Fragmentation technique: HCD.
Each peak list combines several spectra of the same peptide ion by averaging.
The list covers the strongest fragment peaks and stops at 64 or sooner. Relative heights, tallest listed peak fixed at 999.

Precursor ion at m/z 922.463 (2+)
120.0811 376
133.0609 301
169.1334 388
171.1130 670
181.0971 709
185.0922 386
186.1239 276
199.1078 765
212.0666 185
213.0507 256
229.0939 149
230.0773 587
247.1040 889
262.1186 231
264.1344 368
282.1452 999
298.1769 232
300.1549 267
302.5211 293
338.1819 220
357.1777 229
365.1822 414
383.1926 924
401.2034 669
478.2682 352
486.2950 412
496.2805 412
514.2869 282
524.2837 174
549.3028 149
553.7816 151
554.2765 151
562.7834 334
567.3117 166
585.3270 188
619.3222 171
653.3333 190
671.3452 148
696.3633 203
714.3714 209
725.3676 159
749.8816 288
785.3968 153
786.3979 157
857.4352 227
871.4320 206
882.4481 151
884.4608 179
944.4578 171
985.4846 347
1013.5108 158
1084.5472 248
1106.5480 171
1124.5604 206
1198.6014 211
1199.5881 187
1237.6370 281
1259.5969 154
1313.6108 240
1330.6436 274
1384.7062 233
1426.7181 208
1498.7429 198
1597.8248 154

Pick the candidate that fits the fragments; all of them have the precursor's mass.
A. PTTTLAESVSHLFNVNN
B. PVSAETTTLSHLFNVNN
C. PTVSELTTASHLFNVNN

Candidate A. Compare the matched b and y ions: 20 for A, 13 for B and 15 for C.

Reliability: confident, 99%
Explained peaks: 120.0811 (immonium F), 133.0609 (y1), 171.1130 (a2), 181.0971 (b2-H2O), 199.1078 (b2), 229.0939 (y2-H2O), 230.0773 (y2-NH3), 247.1040 (y2), 262.1186 (internal FN), 282.1452 (b3-H2O), 300.1549 (b3), 338.1819 (internal SHL), 383.1926 (b4-H2O), 401.2034 (b4), 486.2950 (a5), 496.2805 (b5-H2O), 514.2869 (b5), 553.7816 (b11-H2O^2), 554.2765 (b11-H2O^2 13C), 562.7834 (b11^2), 567.3117 (b6-H2O), 585.3270 (b6), 619.3222 (b12^2), 696.3633 (b7-H2O), 714.3714 (b7), 749.8816 (b14^2), 857.4352 (y7), 882.4481 (b9-H2O), 944.4578 (y8), 1106.5480 (b11-H2O), 1124.5604 (b11), 1237.6370 (b12), 1259.5969 (y11), 1313.6108 (y12-NH3), 1330.6436 (y12), 1384.7062 (b13), 1498.7429 (b14), 1597.8248 (b15)